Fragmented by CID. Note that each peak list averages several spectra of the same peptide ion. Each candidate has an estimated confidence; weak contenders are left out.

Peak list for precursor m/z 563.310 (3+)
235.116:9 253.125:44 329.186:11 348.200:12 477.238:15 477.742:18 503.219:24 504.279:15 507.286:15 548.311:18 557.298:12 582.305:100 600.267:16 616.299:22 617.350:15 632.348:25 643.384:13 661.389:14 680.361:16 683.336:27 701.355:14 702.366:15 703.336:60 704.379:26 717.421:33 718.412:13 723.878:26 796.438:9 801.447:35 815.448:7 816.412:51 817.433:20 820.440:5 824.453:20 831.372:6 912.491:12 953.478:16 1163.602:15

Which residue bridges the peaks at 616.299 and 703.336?
The peaks are 87.037 apart, matching serine (S) with residue mass 87.032.

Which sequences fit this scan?
1) QISPVPIHLSIYSPH 0.99

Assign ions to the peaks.
235.116 -> y2-H2O, 253.125 -> y2, 348.200 -> internal PIH, 477.238 -> y8^2, 477.742 -> y8^2+i, 503.219 -> y4, 507.286 -> b5-H2O, 548.311 -> internal PIHLS, 557.298 -> precursor-H2O^3, 582.305 -> y10^2, 616.299 -> y5, 661.389 -> internal PIHLSI, 680.361 -> y12^2, 703.336 -> y6, 717.421 -> b7-H2O, 718.412 -> b7-H2O+i, 723.878 -> y13^2, 816.412 -> y7, 953.478 -> y8, 1163.602 -> y10